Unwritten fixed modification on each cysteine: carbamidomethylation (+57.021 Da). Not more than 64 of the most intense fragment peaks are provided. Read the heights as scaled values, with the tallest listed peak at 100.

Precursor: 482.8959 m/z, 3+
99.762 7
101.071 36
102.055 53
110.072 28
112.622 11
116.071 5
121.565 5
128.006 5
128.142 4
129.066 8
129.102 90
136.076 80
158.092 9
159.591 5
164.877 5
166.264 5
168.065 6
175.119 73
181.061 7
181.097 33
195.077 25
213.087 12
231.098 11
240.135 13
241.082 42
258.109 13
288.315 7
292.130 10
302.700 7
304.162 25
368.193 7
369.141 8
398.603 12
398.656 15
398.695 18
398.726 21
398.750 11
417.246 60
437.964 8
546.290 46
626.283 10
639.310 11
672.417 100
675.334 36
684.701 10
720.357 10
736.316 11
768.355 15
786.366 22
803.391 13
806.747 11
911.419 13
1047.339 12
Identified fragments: 175.119 -> y1; 304.162 -> y2; 417.246 -> y3; 546.290 -> y4; 675.334 -> y5; 803.391 -> y6; 158.092 -> y1-NH3; 786.366 -> y6-NH3; 241.082 -> b2-H2O; 369.141 -> b3-H2O; 626.283 -> b5-H2O; 102.055 -> a1; 231.098 -> a2; 101.071 -> immonium Q
ID: EEQEKQEEIER (confidence 99%)
PTMs: none; Chemical formula: C58H95N17O26; Theoretical neutral mass: 1445.6634 Da; Mass error: +1.7 ppm; Intensity explained: 40%; Backbone bonds with an ion: 6 of 10; Protein: Ubx6(Yeast)-related (G4VBJ2); Location: 126-136; Organism: Schistosoma mansoni; Observed mass: 1445.666 Da; Residues the ladder does not order: E1-K5

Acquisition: The material is from Schistosoma mansoni. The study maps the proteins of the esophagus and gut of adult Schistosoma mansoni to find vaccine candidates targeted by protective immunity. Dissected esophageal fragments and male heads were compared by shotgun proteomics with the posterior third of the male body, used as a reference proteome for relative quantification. The sample: material: esophageal fragment; time: adult, 45 days after mouse infection. Cleavage enzyme: trypsin.